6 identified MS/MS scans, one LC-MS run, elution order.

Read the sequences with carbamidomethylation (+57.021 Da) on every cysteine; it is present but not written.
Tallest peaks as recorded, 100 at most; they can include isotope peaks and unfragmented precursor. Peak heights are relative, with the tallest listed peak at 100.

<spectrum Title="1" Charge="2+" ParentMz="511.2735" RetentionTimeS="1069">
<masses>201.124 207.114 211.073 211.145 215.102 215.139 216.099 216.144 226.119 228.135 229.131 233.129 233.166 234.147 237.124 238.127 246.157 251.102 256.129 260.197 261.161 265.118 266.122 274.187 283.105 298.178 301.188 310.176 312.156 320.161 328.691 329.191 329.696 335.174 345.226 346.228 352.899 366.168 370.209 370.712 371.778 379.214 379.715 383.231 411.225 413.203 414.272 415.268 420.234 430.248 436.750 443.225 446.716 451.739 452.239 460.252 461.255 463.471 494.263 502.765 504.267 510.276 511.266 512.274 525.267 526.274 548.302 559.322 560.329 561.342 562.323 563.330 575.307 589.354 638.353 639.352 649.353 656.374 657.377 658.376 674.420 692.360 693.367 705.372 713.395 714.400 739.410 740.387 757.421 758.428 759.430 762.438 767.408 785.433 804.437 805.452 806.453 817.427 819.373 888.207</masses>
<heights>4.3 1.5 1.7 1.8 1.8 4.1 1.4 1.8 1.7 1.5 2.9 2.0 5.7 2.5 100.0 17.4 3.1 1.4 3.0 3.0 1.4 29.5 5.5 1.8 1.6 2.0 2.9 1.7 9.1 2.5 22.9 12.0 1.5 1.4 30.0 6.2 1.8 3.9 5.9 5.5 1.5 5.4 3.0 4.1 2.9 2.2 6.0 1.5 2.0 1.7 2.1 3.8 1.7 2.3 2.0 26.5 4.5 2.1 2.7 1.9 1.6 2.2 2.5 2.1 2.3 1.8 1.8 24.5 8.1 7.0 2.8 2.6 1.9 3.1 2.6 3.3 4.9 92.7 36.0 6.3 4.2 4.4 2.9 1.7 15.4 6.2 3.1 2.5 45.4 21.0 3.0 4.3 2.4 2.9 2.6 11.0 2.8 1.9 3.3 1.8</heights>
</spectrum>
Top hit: TYTPVDVAR, high
Precursor mass error: +8.3 ppm
Intensity explained: 75%
Precursor neutral mass: 1020.532 Da
Annotation:
VD internal 215.102
y2-NH3 229.131
a2 237.124
a2 isotope 238.127
y2 246.157
b2 265.118
b2 isotope 266.122
TPV internal 298.178
PVD internal 312.156
y6^2 328.691
y6^2 isotope 329.191
y6^2 2nd isotope 329.696
y3 345.226
y3 isotope 346.228
b3 366.168
y7-H2O^2 370.209
y7-H2O^2 isotope 370.712
y7^2 379.214
y7^2 isotope 379.715
PVDV internal 411.225
TPVD internal 413.203
y4-NH3 443.225
y8-H2O^2 451.739
y8-H2O^2 isotope 452.239
y4 460.252
y4 isotope 461.255
prec^2 511.266
y5 559.322
y5 isotope 560.329
y6-NH3 639.352
y6 656.374
y6 isotope 657.377
y6 2nd isotope 658.376
y7-H2O 739.410
y7 757.421
y7 isotope 758.428
y7 2nd isotope 759.430

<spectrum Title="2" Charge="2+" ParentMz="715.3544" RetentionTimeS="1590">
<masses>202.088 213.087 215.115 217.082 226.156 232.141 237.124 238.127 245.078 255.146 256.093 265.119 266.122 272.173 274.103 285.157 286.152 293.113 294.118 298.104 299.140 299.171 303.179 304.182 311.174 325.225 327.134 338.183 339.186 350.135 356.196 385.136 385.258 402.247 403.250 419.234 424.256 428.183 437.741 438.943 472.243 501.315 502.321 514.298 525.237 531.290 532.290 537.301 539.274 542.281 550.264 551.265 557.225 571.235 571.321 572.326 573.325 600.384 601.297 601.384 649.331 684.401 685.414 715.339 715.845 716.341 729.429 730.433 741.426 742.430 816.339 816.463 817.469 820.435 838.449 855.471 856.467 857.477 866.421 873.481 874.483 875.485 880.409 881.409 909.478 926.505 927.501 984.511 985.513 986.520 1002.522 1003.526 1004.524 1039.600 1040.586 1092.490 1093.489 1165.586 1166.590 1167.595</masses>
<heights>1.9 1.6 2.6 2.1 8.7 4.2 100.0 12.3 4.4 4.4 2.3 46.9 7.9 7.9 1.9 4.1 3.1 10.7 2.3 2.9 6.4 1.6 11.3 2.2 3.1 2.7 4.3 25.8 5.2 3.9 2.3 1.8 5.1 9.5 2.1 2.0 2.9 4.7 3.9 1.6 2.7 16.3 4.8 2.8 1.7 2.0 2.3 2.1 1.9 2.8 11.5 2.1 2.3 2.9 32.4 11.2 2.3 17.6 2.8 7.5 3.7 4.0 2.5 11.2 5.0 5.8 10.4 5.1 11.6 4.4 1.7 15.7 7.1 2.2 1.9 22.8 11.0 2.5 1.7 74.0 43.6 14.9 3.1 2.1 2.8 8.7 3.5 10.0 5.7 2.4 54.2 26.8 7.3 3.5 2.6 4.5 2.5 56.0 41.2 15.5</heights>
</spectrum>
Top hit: TYYEGSEVVVAGR, high
Precursor mass error: +4.0 ppm
Intensity explained: 73%
Organism: Galleria mellonella
Precursor neutral mass: 1428.694 Da
Annotation:
y2-NH3 215.115
SE internal 217.082
y2 232.141
a2 237.124
a2 isotope 238.127
EGS-H2O internal 256.093
b2 265.119
b2 isotope 266.122
EGS internal 274.103
y3-NH3 286.152
YE internal 293.113
YE internal isotope 294.118
YY-CO internal 299.140
y3 303.179
y3 isotope 304.182
YY internal 327.134
YEG internal 350.135
y4 402.247
y4 isotope 403.250
b3 428.183
y5 501.315
y5 isotope 502.321
b4 557.225
y6 600.384
y6 isotope 601.384
y7 729.429
y7 isotope 730.433
y8 816.463
y8 isotope 817.469
y9-H2O 855.471
y9-H2O isotope 856.467
y9-H2O 2nd isotope 857.477
y9 873.481
y9 isotope 874.483
y9 2nd isotope 875.485
y10-H2O 984.511
y10-H2O isotope 985.513
y10-H2O 2nd isotope 986.520
y10 1002.522
y10 isotope 1003.526
y10 2nd isotope 1004.524
y11 1165.586
y11 isotope 1166.590
y11 2nd isotope 1167.595

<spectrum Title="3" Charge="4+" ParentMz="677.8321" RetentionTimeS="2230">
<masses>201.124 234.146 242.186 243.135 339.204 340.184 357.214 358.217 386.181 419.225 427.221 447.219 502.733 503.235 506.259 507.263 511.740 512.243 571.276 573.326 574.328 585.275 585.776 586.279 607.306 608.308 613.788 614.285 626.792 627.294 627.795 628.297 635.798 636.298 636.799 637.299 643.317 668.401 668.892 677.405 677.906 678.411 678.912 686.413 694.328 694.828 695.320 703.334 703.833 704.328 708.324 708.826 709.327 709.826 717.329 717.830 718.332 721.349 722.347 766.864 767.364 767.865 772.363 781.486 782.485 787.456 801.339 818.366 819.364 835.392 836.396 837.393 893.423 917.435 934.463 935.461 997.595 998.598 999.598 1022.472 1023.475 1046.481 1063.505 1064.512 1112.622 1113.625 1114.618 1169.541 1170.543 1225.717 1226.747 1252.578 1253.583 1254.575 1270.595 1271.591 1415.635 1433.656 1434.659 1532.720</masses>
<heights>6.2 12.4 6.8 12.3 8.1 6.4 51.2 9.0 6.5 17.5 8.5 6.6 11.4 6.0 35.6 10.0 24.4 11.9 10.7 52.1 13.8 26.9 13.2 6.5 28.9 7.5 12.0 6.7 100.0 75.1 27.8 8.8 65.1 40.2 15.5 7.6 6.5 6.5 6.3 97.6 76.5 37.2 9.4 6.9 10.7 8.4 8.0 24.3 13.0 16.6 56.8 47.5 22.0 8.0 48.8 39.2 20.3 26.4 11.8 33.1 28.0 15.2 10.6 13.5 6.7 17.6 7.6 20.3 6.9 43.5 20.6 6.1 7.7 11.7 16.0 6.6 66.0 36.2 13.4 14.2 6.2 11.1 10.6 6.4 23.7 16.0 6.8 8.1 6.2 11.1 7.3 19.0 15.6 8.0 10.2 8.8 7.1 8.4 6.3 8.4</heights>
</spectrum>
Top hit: FTHLQHEEFTYVIEVNNTSGQSK, high
Precursor mass error: +4.2 ppm
Intensity explained: 64%
Precursor neutral mass: 2707.299 Da
Annotation:
y2 234.146
IE internal 243.135
b3 386.181
y4 419.225
b7^2 447.219
b8-H2O^2 502.733
b8-H2O^2 isotope 503.235
y5 506.259
y5 isotope 507.263
b8^2 511.740
b8^2 isotope 512.243
b9^2 585.275
b9^2 isotope 585.776
b9^2 2nd isotope 586.279
y6 607.306
y6 isotope 608.308
b10-H2O^2 626.792
b10-H2O^2 isotope 627.294
b10-H2O^2 2nd isotope 627.795
b10-H2O^2 3rd isotope 628.297
b10^2 635.798
b10^2 isotope 636.298
b10^2 2nd isotope 636.799
b10^2 3rd isotope 637.299
y7-H2O 703.334
y7-NH3 704.328
b11-H2O^2 708.324
b11-H2O^2 isotope 708.826
b11-H2O^2 2nd isotope 709.327
b11-H2O^2 3rd isotope 709.826
b11^2 717.329
b11^2 isotope 717.830
b11^2 2nd isotope 718.332
y7 721.349
y7 isotope 722.347
b12^2 766.864
b12^2 isotope 767.364
b12^2 2nd isotope 767.865
y8-NH3 818.366
y8-NH3 isotope 819.364
y8 835.392
y8 isotope 836.396
y8 2nd isotope 837.393
b7 893.423
y9-NH3 917.435
y9 934.463
y9 isotope 935.461
b8 1022.472
b8 isotope 1023.475
y10-NH3 1046.481
y10 1063.505
y10 isotope 1064.512
b9 1169.541
b9 isotope 1170.543
b10-H2O 1252.578
b10-H2O isotope 1253.583
b10 1270.595
b10 isotope 1271.591
b11-H2O 1415.635
b11 1433.656
b11 isotope 1434.659
b12 1532.720
Likely interfering peptide: KLDPITIPSLEK/2 at m/z 677.41, with b2 242.186, b3 357.214, y5 573.326, b6 668.401, y6 686.413, b7 781.486, y7 787.456, y9 997.595, y10 1112.622

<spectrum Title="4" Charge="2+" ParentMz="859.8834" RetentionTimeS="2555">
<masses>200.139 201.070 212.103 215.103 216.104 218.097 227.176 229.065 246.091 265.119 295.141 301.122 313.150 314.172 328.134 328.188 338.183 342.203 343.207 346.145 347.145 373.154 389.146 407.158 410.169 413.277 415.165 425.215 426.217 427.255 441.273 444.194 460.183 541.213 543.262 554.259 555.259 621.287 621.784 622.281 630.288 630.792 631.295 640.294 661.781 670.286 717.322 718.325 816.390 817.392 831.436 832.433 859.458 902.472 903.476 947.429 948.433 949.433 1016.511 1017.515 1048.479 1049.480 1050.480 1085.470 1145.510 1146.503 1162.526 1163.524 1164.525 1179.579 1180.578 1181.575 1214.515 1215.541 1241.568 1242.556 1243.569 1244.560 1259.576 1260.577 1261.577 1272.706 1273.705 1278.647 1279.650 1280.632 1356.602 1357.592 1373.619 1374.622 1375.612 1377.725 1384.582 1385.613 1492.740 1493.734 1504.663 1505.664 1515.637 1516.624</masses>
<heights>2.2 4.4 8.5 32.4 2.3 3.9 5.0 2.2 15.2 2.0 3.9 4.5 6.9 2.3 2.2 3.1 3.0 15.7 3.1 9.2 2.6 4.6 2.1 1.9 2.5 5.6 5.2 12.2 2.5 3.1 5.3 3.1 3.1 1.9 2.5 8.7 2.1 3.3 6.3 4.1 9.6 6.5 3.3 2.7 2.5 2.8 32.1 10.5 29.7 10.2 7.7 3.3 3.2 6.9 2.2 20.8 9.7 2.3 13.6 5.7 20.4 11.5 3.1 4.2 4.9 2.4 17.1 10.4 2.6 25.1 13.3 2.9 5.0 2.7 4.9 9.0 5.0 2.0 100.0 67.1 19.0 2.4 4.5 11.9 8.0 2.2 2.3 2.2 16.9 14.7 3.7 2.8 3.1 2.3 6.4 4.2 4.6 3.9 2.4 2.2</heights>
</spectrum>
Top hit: DVMNPNTMVYESYR, high
Precursor mass error: +4.8 ppm
Intensity explained: 71%
Organism: Galleria mellonella
Precursor neutral mass: 1717.752 Da
Annotation:
NP internal 212.103
b2 215.103
b2 isotope 216.104
MN-CO internal 218.097
MN internal 246.091
PNT-H2O internal 295.141
PNT internal 313.150
b3-H2O 328.134
y2 338.183
b3 346.145
b3 isotope 347.145
y3 425.215
y3 isotope 426.217
PNTM internal 444.194
b4 460.183
PNTMV internal 543.262
y4 554.259
y4 isotope 555.259
y10-H2O^2 621.287
y10-NH3^2 621.784
y10-NH3^2 isotope 622.281
y10^2 630.288
y10^2 isotope 630.792
y10^2 2nd isotope 631.295
y5 717.322
y5 isotope 718.325
y6 816.390
y6 isotope 817.392
y7 947.429
y7 isotope 948.433
y7 2nd isotope 949.433
y8 1048.479
y8 isotope 1049.480
y8 2nd isotope 1050.480
y9-NH3 1145.510
y9 1162.526
y9 isotope 1163.524
y9 2nd isotope 1164.525
y10-H2O 1241.568
y10-NH3 1242.556
y10-NH3 isotope 1243.569
y10 1259.576
y10 isotope 1260.577
y10 2nd isotope 1261.577
y11-NH3 1356.602
y11 1373.619
y11 isotope 1374.622
y12 1504.663
y12 isotope 1505.664

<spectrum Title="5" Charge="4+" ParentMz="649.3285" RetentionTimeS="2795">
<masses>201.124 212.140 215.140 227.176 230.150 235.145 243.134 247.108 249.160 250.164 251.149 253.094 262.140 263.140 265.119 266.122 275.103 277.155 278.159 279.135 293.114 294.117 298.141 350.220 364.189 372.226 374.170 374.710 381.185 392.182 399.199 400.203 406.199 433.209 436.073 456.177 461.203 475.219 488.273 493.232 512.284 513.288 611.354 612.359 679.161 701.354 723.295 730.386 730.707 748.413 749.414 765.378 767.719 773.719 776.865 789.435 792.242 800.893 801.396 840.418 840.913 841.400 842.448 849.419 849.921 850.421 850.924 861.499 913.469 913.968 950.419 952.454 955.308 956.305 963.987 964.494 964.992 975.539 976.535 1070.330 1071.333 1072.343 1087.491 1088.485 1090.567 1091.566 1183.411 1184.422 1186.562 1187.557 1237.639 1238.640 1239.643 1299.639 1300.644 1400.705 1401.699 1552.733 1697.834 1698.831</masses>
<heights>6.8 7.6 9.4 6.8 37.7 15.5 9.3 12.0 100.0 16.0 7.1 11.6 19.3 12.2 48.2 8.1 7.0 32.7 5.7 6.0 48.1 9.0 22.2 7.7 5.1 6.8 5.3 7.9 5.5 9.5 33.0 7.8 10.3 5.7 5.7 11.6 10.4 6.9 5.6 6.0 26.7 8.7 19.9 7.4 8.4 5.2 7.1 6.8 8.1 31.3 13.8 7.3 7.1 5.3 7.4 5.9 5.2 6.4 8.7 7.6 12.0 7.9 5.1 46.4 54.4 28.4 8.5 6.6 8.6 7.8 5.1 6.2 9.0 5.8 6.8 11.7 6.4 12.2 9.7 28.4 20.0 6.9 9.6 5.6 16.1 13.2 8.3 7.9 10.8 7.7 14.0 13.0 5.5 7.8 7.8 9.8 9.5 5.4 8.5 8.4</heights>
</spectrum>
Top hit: LYEYVTKPAEYFDNLHVIHDK, high
Precursor mass error: -0.2 ppm
Intensity explained: 77%
Precursor neutral mass: 2593.285 Da
Annotation:
VT internal 201.124
TK-H2O internal 212.140
TK internal 230.150
YV-CO internal 235.145
a2 249.160
a2 isotope 250.164
LH internal 251.149
HD internal 253.094
y2 262.140
YV internal 263.140
YE-CO internal 265.119
YE-CO internal isotope 266.122
YE-H2O internal 275.103
b2 277.155
b2 isotope 278.159
YE internal 293.114
YE internal isotope 294.117
PAE internal 298.141
LHV internal 350.220
YVT internal 364.189
EYV-H2O internal 374.170
y6^2 374.710
y3-H2O 381.185
EYV internal 392.182
y3 399.199
y3 isotope 400.203
b3 406.199
YEY internal 456.177
PAEY internal 461.203
y8^2 488.273
EYVT internal 493.232
y4 512.284
y4 isotope 513.288
y5 611.354
y5 isotope 612.359
y6 748.413
y6 isotope 749.414
y12^2 765.378
y13^2 800.893
y13^2 isotope 801.396
y14-H2O^2 840.418
y14-NH3^2 840.913
y14^2 849.419
y14^2 isotope 849.921
y14^2 2nd isotope 850.421
y14^2 3rd isotope 850.924
y7 861.499
y15^2 913.469
y15^2 isotope 913.968
y16^2 963.987
y16^2 isotope 964.494
y16^2 2nd isotope 964.992
y8 975.539
y8 isotope 976.535
y9 1090.567
y9 isotope 1091.566
y10 1237.639
y10 isotope 1238.640
y10 2nd isotope 1239.643
y11 1400.705
y11 isotope 1401.699
y14 1697.834
y14 isotope 1698.831

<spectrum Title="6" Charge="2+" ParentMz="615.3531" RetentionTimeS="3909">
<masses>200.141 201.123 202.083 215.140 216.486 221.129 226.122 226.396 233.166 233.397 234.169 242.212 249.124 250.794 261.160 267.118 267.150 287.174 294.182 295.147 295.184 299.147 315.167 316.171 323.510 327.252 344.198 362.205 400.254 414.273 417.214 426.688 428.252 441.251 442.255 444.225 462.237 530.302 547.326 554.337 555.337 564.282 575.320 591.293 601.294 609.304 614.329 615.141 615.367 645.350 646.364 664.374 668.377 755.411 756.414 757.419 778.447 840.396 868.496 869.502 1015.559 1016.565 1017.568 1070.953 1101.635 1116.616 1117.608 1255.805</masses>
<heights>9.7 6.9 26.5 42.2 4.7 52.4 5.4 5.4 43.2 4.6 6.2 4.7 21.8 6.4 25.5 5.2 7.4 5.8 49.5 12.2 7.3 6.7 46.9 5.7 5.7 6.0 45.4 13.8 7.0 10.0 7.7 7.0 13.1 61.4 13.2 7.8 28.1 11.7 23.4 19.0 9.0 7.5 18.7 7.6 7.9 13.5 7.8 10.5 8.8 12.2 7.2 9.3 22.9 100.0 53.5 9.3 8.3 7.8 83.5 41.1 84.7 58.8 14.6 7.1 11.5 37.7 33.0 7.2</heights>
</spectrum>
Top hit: ITFLSNIFFK, high
Precursor mass error: +4.9 ppm
Intensity explained: 76%
Organism: Galleria mellonella
Precursor neutral mass: 1228.692 Da
Annotation:
LS internal 201.123
SN internal 202.083
b2 215.140
TF-CO internal 221.129
FL-CO internal 233.166
FL-CO internal isotope 234.169
TF internal 249.124
FL internal 261.160
FF-CO internal 267.150
y2 294.182
FF internal 295.147
y2 isotope 295.184
LSN internal 315.167
LSN internal isotope 316.171
b3-H2O 344.198
b3 362.205
LSNI internal 428.252
y3 441.251
y3 isotope 442.255
FLSN internal 462.237
y4 554.337
y4 isotope 555.337
y5 668.377
y6 755.411
y6 isotope 756.414
y6 2nd isotope 757.419
y7 868.496
y7 isotope 869.502
y8 1015.559
y8 isotope 1016.565
y8 2nd isotope 1017.568
y9 1116.616

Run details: organism=Galleria mellonella. Saliva diluted in Tris-Cl/NaCl/DTT/glycerol buffer; tryptic peptides separated on Easy-nLC 1000 with PepMap C18 (15 cm), 60 min gradient; Q Exactive HF, data-dependent top-15 HCD, positive mode; Sequest/Proteome Discoverer search. Recorded for this sample: material: saliva; time: larva; medium: beeswax. Proteins were subjected to digestion with trypsin. Acquisition was done on Q Exactive HF.